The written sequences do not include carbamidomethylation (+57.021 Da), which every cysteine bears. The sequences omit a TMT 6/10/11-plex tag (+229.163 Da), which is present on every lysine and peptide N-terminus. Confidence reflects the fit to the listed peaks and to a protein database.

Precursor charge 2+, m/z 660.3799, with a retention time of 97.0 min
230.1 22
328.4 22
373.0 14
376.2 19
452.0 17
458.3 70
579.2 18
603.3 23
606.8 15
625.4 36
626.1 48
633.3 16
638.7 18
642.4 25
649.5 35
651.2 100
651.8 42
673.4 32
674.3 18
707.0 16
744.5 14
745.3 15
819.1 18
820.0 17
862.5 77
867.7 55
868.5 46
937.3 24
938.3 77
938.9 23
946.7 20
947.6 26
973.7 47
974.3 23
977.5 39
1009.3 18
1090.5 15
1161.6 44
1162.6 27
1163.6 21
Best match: IDAETNAK
Assignment confidence: long shot
Other contenders: none in contention
Neutral mass: 1318.745 Da
Peak annotations: 376.2 is y1 | 458.3 is b2 | 651.2 is parent-H2O^2 | 862.5 is y6 | 977.5 is y7

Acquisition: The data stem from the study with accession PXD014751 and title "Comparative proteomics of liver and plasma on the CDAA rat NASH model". This one is from Rattus norvegicus. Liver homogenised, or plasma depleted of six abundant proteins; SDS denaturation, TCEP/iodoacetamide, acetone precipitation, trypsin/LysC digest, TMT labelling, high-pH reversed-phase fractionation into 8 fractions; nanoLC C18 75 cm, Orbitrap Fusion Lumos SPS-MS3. Conditions of this sample: strain: Han Wistar (RjHan:WI); time: 12 weeks on diet; diet: CDAA and CSAA animals mixed in one TMT plex. The enzyme used for digestion was trypsin. Mass spectrometer: Orbitrap Fusion Lumos. Fragmentation method: CID. Fragment masses are of low resolution, good to about 0.5 m/z.